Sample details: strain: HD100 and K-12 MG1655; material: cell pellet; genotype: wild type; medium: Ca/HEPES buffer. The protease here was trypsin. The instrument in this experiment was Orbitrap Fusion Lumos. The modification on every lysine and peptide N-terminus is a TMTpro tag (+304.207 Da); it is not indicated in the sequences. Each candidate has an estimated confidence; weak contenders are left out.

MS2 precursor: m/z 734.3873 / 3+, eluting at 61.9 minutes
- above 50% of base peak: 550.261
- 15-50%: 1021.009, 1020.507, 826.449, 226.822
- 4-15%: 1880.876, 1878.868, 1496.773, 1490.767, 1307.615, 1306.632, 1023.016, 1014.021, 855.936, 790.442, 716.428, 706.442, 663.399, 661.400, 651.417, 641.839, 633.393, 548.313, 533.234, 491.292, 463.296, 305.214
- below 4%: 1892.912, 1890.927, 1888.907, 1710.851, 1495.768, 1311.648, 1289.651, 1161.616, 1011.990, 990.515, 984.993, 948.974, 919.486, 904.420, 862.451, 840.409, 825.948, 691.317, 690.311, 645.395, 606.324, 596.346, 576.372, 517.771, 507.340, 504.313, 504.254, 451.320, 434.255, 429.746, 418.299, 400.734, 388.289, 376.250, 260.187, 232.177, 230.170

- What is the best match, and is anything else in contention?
  WGIEEAKNDPYDR
Confidence in the match: confident, 99%
Close rivals: n/a

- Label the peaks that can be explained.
  305.214 [tag ion], 463.296 [a(1)], 491.292 [b(1)], 533.234 [y(4)-NH3], 548.313 [b(2)], 550.261 [y(4)], 606.324 [y(7)^2], 633.393 [EAK internal], 641.839 [y(8)^2], 661.400 [b(3)], 790.442 [b(4)], 826.449 [b(9)^2], 855.936 [y(12)^2], 919.486 [b(5)], 990.515 [b(6)], 1014.021 [b(12)^2], 1710.851 [y(12)]

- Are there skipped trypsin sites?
  1, located after K7.

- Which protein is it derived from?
  site-specific DNA-methyltransferase (adenine-specific) (hsdM, Q6MH61), residues 295 to 307.